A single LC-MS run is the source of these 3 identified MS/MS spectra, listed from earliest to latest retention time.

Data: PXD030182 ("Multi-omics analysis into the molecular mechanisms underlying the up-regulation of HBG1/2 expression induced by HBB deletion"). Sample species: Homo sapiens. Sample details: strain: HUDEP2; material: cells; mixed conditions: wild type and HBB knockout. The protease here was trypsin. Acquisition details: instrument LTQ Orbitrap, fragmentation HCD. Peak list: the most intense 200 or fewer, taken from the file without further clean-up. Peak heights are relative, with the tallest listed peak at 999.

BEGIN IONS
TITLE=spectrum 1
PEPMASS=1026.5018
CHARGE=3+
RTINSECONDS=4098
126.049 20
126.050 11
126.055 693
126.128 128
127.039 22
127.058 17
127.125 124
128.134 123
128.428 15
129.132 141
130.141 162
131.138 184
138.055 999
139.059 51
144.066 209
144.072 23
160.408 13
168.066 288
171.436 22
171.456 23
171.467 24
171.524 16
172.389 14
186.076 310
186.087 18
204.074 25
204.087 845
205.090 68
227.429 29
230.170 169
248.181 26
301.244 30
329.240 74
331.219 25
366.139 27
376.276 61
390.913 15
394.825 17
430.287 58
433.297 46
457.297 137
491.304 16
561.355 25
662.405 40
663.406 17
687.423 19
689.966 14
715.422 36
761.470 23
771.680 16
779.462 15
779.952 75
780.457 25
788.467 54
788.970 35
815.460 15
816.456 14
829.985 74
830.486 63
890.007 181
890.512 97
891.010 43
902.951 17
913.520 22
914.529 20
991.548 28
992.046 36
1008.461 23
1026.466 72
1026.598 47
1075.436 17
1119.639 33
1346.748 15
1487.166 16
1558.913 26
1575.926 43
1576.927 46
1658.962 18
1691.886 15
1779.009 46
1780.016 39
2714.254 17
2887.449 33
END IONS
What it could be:
- (+229.16)-VQPFN(+1501.56)VTQGK(+229.16), 0.90
Modified residues: a TMT 6/10/11-plex tag on the N-terminus, an N-glycan of composition HexNAc5Hex3 on N5 and a TMT 6/10/11-plex tag on K10
Calculated monoisotopic mass: 3076.4740 Da
Precursor mass error: +3.1 ppm
Cleavages seen: 7 of 9
Protein: Lysosome-associated membrane glycoprotein 2 (LAMP2, P13473)
Species: Homo sapiens
Precursor neutral mass: 3076.484 Da
Order taken from the database: P3-N5
Labelled peaks: 138.055 = ox HexNAc fragment; 204.087 = ox HexNAc; 186.076 = ox HexNAc-H2O; 168.066 = ox HexNAc-2H2O; 144.066 = ox HexNAc fragment; 131.138 = reporter; 890.007 = Y1 2+; 230.170 = whole tag; 130.141 = reporter; 129.132 = reporter; 457.297 = b2; 126.128 = reporter; 127.125 = reporter; 128.134 = reporter; 890.512 = Y1 2+ M+1; 329.240 = b1; 205.090 = ox HexNAc M+1; 376.276 = y1; 788.467 = Y0 2+; 139.059 = ox HexNAc fragment M+1; 433.297 = y2; 1779.009 = Y1; 1576.927 = Y0 M+1; 1575.926 = Y0; 891.010 = Y1 2+ M+2; 662.405 = y4; 1780.016 = Y1 M+1; 992.046 = Y2 2+ M+1; 788.970 = Y0 2+ M+1; 1119.639 = y8; 301.244 = a1; 991.548 = Y2 2+; 366.139 = ox HexHexNAc; 561.355 = y3; 761.470 = y5; 186.087 = internal QG; 663.406 = y4 M+1; 815.460 = b5; 816.456 = b5 M+1

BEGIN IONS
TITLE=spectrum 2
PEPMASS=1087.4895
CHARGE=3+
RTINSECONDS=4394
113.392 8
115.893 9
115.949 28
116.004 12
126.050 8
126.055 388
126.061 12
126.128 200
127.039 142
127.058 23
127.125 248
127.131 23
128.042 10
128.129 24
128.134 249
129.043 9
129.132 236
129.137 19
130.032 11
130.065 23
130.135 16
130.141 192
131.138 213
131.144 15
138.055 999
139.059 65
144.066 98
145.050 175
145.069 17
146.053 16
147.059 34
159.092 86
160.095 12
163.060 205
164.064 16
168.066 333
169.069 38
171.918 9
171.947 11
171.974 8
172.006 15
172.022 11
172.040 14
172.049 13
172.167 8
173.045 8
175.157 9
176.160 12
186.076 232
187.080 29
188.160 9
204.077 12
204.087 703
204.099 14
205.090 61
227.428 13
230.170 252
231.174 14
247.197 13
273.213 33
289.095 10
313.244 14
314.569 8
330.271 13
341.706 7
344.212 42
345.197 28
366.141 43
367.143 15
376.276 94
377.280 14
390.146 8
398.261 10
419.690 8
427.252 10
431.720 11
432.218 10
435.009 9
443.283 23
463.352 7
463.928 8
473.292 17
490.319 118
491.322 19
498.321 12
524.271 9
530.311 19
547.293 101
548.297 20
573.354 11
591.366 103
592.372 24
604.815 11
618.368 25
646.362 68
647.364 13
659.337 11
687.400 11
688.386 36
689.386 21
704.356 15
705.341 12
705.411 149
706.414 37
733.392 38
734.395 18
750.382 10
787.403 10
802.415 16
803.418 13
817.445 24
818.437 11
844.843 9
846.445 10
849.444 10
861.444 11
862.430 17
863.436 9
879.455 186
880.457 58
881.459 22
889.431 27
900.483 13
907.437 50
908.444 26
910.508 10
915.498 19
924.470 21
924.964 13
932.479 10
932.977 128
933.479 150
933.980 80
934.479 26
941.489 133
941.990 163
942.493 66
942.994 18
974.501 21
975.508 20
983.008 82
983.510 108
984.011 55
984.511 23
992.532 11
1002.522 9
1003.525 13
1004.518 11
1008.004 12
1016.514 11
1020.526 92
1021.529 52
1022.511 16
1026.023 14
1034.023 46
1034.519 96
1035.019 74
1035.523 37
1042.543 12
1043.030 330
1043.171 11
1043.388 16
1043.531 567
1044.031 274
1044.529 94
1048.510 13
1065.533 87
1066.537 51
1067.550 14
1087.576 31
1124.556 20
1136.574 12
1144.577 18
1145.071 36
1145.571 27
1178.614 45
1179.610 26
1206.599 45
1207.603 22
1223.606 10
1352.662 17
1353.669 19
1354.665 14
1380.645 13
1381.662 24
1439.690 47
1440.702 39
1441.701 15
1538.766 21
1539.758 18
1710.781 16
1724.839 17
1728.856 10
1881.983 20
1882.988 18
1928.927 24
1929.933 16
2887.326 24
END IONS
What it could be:
- [+229.1629]-N[+1378.4757]VSC[+71.0371]LWC[+71.0371]NTNK[+229.1629], 0.90
Protein: Pituitary tumor-transforming gene 1 protein-interacting protein (PTTG1IP, P53801)
Species: Homo sapiens
Precursor neutral mass: 3259.447 Da
Labelled peaks: 138.055 = ox HexNAc fragment; 204.087 = ox HexNAc; 1043.531 = Y1 2+ M+1; 168.066 = ox HexNAc-2H2O; 1043.030 = Y1 2+; 1044.031 = Y1 2+ M+2; 230.170 = whole tag; 128.134 = reporter; 127.125 = reporter; 129.132 = reporter; 186.076 = ox HexNAc-H2O; 131.138 = reporter; 126.128 = reporter; 130.141 = reporter; 879.455 = y5; 941.990 = Y0 2+ M+1; 705.411 = y4; 941.489 = Y0 2+; 490.319 = y2; 591.366 = y3; 144.066 = ox HexNAc fragment; 376.276 = y1; 1044.529 = Y1 2+ M+3; 1065.533 = y6; 159.092 = imm. W; 942.493 = Y0 2+ M+2; 139.059 = ox HexNAc fragment M+1; 205.090 = ox HexNAc M+1; 880.457 = y5 M+1; 1066.537 = y6 M+1; 1439.690 = y9; 1178.614 = y7; 366.141 = ox HexHexNAc; 344.212 = b1; 1440.702 = y9 M+1; 169.069 = ox HexNAc-2H2O M+1; 706.414 = y4 M+1; 1145.071 = Y2 2+ M+1; 688.386 = y4-NH3; 187.080 = ox HexNAc-H2O M+1; 1145.571 = Y2 2+ M+2; 1179.610 = y7 M+1; 128.129 = reporter; 817.445 = b5; 592.372 = y3 M+1; 127.131 = reporter; 443.283 = b2; 881.459 = y5 M+2; 689.386 = y4-NH3 M+1; 1538.766 = y10; 1881.983 = Y0; 129.137 = reporter; 1353.669 = y8 M+1; 491.322 = y2 M+1; 530.311 = b3; 942.994 = Y0 2+ M+3; 1144.577 = Y2 2+; 1882.988 = Y0 M+1; 1539.758 = y10 M+1; 473.292 = y2-NH3; 862.430 = y5-NH3; 145.069 = ox HexNAc fragment M+1; 1352.662 = y8; 130.135 = reporter; 131.144 = reporter; 1441.701 = y9 M+2; 367.143 = ox HexHexNAc M+1; 704.356 = b4; 1354.665 = y8 M+2; 377.280 = y1 M+1; 231.174 = whole tag M+1; 1003.525 = b6; 1048.510 = y6-NH3; 160.095 = imm. W M+1; 687.400 = y4-H2O; 861.444 = y5-H2O; 431.720 = y5-NH3 2+; 573.354 = y3-H2O; 432.218 = y5-NH3 2+ M+1; 289.095 = internal C[+71.0371]N; 863.436 = y5-NH3 M+1; 390.146 = internal C[+71.0371]NT

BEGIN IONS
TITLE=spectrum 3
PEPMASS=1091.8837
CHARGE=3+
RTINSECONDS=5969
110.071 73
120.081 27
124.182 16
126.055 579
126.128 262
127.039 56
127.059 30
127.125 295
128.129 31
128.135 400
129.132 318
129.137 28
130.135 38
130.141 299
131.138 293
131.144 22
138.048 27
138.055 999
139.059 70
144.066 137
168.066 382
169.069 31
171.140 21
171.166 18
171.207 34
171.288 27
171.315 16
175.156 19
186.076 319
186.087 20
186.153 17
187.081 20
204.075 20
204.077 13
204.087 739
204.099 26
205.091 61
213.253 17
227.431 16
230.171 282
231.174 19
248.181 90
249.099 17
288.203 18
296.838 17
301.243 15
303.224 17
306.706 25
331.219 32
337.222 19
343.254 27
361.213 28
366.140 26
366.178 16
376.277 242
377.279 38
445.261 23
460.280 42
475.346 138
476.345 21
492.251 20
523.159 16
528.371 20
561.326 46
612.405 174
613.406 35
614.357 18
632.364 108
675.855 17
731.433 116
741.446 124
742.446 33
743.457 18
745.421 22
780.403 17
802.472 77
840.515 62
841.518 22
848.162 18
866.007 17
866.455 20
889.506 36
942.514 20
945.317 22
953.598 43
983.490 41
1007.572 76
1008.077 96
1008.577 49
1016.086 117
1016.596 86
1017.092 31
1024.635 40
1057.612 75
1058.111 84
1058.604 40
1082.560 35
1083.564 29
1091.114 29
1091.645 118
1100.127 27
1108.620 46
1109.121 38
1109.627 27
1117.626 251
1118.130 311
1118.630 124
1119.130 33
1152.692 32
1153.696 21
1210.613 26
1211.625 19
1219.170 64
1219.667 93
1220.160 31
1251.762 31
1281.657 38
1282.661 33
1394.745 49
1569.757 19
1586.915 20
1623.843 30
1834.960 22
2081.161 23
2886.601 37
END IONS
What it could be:
- (+229.16)-TNSTFVQALVEHVK(+229.16) carrying about 1241 Da of N-glycan of unsettled composition, taking the precursor as the M+1 isotope peak, 0.90
Precursor neutral mass: 3272.629 Da
Labelled peaks: 138.055 = ox HexNAc fragment; 204.087 = ox HexNAc; 128.135 = reporter; 168.066 = ox HexNAc-2H2O; 186.076 = ox HexNAc-H2O; 129.132 = reporter; 1118.130 = Y1 2+ M+1; 130.141 = reporter; 127.125 = reporter; 131.138 = reporter; 230.171 = whole tag; 126.128 = reporter; 1117.626 = Y1 2+; 376.277 = y1; 612.405 = y3; 475.346 = y2; 144.066 = ox HexNAc fragment; 741.446 = y4; 1118.630 = Y1 2+ M+2; 1016.086 = Y0 2+; 1219.667 = Y2 2+ M+1; 1016.596 = Y0 2+ M+1; 110.071 = imm. H; 139.059 = ox HexNAc fragment M+1; 1219.170 = Y2 2+; 840.515 = y5; 205.091 = ox HexNAc M+1; 953.598 = y6; 1024.635 = y7; 130.135 = reporter; 377.279 = y1 M+1; 613.406 = y3 M+1; 1119.130 = Y1 2+ M+3; 742.446 = y4 M+1; 331.219 = b1; 1152.692 = y8; 128.129 = reporter; 1017.092 = Y0 2+ M+2; 169.069 = ox HexNAc-2H2O M+1; 1251.762 = y9; 1220.160 = Y2 2+ M+2; 129.137 = reporter; 120.081 = imm. F; 366.140 = ox HexHexNAc; 306.706 = y3 2+; 445.261 = b2; 131.144 = reporter; 745.421 = Y1 3+; 841.518 = y5 M+1; 476.345 = y2 M+1; 1153.696 = y8 M+1; 1586.915 = y12; 187.081 = ox HexNAc-H2O M+1; 231.174 = whole tag M+1; 303.224 = a1; 780.403 = b5; 366.178 = internal VEH